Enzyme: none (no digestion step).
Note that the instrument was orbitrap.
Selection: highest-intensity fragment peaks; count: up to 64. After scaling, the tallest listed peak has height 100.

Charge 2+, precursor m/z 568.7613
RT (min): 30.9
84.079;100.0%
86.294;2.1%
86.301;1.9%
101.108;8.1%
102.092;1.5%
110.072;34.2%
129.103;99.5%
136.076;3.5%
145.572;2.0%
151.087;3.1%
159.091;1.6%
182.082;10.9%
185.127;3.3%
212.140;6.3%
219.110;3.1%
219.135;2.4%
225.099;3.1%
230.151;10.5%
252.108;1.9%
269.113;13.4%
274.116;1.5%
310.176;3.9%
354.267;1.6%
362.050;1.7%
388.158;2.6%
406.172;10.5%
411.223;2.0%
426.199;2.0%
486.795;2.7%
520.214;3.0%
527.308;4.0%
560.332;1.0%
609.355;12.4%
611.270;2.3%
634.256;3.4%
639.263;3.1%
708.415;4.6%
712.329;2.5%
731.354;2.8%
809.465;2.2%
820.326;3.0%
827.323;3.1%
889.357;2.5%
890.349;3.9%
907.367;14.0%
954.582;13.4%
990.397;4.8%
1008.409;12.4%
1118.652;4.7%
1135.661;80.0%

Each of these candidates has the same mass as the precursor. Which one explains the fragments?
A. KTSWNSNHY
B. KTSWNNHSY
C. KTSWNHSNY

B: KTSWNNHSY. Matched ions (b and y): 7 for A, 10 for B and 7 for C.

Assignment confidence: almost certain, 99%
Labelled peaks: 182.082 = y1, 269.113 = y2, 406.172 = y3, 520.214 = y4, 634.256 = y5, 820.326 = y6, 907.367 = y7, 1008.409 = y8, 230.151 = b2, 731.354 = b6, 388.158 = y3-18, 889.357 = y7-18, 890.349 = y7-17, 990.397 = y8-18, 212.140 = b2-18, 426.199 = b7-17(2+), 101.108 = a1, 110.072 = H immonium, 136.076 = Y immonium, 159.091 = W immonium
Looks chimeric with: RVRDVVTKY (2+), giving 310.176 = y2, 411.223 = y3, 527.308 = b4, 609.355 = y5, 954.582 = b8